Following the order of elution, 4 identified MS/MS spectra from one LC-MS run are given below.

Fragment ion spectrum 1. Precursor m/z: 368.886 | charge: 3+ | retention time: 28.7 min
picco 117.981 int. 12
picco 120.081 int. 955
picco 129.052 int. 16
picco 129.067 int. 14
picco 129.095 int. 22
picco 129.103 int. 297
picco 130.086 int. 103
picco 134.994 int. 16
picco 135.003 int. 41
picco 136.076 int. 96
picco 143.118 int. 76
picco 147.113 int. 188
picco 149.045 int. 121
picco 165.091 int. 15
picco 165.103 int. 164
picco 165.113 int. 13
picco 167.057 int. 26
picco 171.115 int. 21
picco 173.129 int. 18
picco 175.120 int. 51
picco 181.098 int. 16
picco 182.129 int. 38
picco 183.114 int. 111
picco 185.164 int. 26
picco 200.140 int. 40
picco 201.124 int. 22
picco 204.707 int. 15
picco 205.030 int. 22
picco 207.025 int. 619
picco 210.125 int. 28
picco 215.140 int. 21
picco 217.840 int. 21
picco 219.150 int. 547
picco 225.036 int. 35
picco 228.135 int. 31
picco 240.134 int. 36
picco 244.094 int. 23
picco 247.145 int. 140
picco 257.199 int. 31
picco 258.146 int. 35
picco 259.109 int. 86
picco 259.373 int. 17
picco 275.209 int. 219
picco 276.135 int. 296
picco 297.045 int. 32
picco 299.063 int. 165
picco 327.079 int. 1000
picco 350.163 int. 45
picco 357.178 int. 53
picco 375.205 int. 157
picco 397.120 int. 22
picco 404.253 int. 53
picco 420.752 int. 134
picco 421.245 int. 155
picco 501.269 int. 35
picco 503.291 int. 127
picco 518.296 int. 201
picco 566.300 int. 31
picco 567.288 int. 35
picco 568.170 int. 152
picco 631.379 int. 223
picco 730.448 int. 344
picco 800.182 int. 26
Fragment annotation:
- imm(F), 120.081
- y1-18, 129.103
- y1-17, 130.086
- y1, 147.113
- int QV-28, 200.140
- a2, 219.150
- int QV, 228.135
- int EK-18, 240.134
- int NE, 244.094
- b2, 247.145
- y2-18, 257.199
- int EK, 258.146
- y2, 275.209
- int FQ, 276.135
- int LNE, 357.178
- b3, 375.205
- y3, 404.253
- y7-18^2, 420.752
- y7-17^2, 421.245
- y4-17, 501.269
- y8^2, 503.291
- y4, 518.296
- y5, 631.379
- y6, 730.448
Suggested sequence: VFQVLNEKK (99%)
Modified residues: none
Elemental formula: C51H85N13O14
Cleavages seen: 8 of 8
Measured neutral mass: 1103.636 Da
Residues whose order the peaks leave open: none

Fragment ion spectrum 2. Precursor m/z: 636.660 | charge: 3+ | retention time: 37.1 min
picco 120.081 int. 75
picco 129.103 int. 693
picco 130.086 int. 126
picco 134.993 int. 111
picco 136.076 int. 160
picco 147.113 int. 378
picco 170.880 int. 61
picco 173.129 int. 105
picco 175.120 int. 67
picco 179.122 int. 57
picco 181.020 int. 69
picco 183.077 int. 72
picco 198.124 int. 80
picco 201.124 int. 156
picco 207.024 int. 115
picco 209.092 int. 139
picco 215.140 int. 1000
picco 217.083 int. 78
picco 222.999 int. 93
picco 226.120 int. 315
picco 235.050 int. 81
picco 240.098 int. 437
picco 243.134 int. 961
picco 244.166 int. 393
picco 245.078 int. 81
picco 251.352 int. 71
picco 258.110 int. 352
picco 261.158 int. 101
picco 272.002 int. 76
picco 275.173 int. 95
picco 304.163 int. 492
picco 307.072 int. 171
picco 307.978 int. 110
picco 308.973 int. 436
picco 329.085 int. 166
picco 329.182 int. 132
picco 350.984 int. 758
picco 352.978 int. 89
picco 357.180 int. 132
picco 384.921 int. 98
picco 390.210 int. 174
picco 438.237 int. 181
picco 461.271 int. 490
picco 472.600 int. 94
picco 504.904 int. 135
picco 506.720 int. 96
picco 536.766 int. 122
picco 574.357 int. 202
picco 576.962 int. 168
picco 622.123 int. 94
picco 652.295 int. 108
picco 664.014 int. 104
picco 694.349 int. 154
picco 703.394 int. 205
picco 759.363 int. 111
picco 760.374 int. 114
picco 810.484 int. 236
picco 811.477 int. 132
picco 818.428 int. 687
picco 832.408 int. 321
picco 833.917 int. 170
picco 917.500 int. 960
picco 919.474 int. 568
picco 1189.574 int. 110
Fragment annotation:
- imm(F), 120.081
- y1-18, 129.103
- y1-17, 130.086
- y1, 147.113
- b2-17, 226.120
- y2, 261.158
- b3, 390.210
- y4, 461.271
- y5, 574.357
- y6, 703.394
- b13-17^2, 759.363
- y7, 818.428
- y8, 919.474
Suggested sequence: NKFKNEDLTDELSLNK (90%)
Modified residues: none
Elemental formula: C82H134N22O30
Cleavages seen: 8 of 15
Measured neutral mass: 1906.958 Da
Residues whose order the peaks leave open: N1-F3, K4-L8, S13-L14

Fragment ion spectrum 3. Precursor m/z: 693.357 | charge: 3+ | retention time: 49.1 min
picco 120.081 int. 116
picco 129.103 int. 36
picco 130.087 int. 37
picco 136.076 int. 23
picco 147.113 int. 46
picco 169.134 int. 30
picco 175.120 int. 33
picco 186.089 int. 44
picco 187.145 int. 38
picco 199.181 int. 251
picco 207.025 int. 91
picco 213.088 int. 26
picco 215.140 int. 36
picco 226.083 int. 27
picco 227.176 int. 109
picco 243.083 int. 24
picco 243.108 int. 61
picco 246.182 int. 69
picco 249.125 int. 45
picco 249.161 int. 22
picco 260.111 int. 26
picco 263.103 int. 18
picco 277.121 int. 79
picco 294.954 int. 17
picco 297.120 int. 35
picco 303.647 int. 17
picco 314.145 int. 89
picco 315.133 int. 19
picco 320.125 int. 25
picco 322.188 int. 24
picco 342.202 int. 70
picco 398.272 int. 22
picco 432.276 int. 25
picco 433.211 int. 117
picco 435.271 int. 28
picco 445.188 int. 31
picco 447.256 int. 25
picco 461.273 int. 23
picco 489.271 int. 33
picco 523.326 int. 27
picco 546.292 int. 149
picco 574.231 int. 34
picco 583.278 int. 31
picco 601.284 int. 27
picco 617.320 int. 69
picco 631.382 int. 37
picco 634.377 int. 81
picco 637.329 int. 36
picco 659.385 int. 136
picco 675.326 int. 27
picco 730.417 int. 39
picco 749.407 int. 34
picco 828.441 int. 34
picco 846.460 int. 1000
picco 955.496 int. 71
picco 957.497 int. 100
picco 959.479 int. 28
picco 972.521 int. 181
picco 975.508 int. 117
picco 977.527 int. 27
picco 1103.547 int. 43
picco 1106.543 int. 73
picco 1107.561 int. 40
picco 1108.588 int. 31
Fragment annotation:
- imm(F), 120.081
- y1-18, 129.103
- y1-17, 130.087
- y1, 147.113
- int AN, 186.089
- a2, 199.181
- int PD, 213.088
- b2, 227.176
- int NQ, 243.108
- y2, 246.182
- int DF, 263.103
- int ANQ, 314.145
- int DFG, 320.125
- b3, 342.202
- y4, 432.276
- int IDFG, 433.211
- int ANQM, 445.188
- b4, 489.271
- b5, 546.292
- int PDTTSV, 601.284
- a6, 631.382
- y6, 634.377
- b6, 659.385
- b7, 730.417
- y7, 749.407
- y8-18, 828.441
- y8, 846.460
- b9-17, 955.496
- y9-18, 957.497
- b9, 972.521
- y9, 975.508
- b10, 1103.547
- y10, 1106.543
Suggested sequence: LIDFGIANQMQ[Deamidated]PDTTSVVK (99%)
Modified residues: deamidation on Q11
Elemental formula: C91H148N22O31S
Cleavages seen: 14 of 18
Measured neutral mass: 2077.049 Da
Residues whose order the peaks leave open: N8-Q9, S16-V17

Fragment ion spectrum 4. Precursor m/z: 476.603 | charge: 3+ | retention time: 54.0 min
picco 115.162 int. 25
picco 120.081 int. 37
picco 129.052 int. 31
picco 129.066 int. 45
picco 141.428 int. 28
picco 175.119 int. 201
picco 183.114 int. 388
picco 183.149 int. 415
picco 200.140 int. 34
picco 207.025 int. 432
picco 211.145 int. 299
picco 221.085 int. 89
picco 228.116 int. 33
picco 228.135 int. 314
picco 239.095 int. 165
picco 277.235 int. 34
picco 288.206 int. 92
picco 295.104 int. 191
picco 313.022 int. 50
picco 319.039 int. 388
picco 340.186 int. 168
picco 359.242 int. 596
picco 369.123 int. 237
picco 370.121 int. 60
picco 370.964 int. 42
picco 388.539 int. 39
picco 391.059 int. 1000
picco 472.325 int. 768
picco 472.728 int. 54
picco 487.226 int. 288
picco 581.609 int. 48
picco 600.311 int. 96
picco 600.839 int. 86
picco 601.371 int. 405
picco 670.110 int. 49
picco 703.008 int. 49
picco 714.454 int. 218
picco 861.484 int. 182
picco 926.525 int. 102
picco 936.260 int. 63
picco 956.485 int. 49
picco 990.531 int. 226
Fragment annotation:
- b2, 129.066
- y1, 175.119
- a3, 200.140
- b3, 228.135
- y2, 288.206
- int PLE, 340.186
- y3, 359.242
- y4, 472.325
- int PLEM[Oxidation], 487.226
- int PLEM[Oxidation]L, 600.311
- y10^2, 600.839
- y5, 601.371
- y6, 714.454
- y7, 861.484
- b9, 956.485
- y8, 990.531
Suggested sequence: GAVPLEM[Oxidation]LEIALR (99%)
Modified residues: oxidation on M7
Elemental formula: C63H110N16O19S
Cleavages seen: 10 of 12
Measured neutral mass: 1426.787 Da
Residues whose order the peaks leave open: G1-A2, P4-L5

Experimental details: Material from Homo sapiens was analysed. Peptides were generated by digestion with trypsin. Precursors were fragmented using HCD.